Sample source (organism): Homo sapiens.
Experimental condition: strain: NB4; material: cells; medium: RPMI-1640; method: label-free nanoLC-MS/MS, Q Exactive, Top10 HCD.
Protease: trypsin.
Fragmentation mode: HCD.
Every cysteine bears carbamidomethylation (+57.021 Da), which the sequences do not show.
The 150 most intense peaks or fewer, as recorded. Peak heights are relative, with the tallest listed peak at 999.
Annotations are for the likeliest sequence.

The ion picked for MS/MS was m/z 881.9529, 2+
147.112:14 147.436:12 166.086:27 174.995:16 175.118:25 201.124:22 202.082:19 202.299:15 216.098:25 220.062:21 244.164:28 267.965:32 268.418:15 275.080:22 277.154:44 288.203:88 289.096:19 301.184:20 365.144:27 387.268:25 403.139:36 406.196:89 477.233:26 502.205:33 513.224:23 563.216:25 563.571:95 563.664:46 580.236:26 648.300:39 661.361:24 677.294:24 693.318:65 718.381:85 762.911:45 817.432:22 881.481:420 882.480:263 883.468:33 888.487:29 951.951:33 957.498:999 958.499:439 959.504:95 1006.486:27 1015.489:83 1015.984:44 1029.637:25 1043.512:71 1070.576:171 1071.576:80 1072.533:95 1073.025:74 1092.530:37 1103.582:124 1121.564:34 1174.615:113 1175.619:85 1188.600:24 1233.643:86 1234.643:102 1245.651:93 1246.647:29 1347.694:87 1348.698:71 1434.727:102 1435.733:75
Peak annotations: 957.498 is y8 | 958.499 is y8 iso1 | 1070.576 is y9 | 1234.643 is y10 iso1 | 1434.727 is y12 | 959.504 is y8 iso2 | 288.203 is y2 | 1347.694 is y11 | 1233.643 is y10 | 1071.576 is y9 iso1 | 1435.733 is y12 iso1 | 1348.698 is y11 iso1 | 693.318 is b6 | 277.154 is internal YI | 365.144 is internal SNY | 387.268 is y3 | 216.098 is internal SQ | 175.118 is y1 | 513.224 is b5-NH3 | 201.124 is b2 | 301.184 is a3 | 202.082 is internal SN
Assignment: ISQSNYIPTQ[+0.9840]QDVLR
Match confidence: 50%
Competing matches: ISQSNYIPTQQ[+0.9840]DVLR [50%]
Protein: Guanine nucleotide-binding protein G(i) subunit alpha-3 (GNAI3, P08754)
Observed mass: 1761.891 Da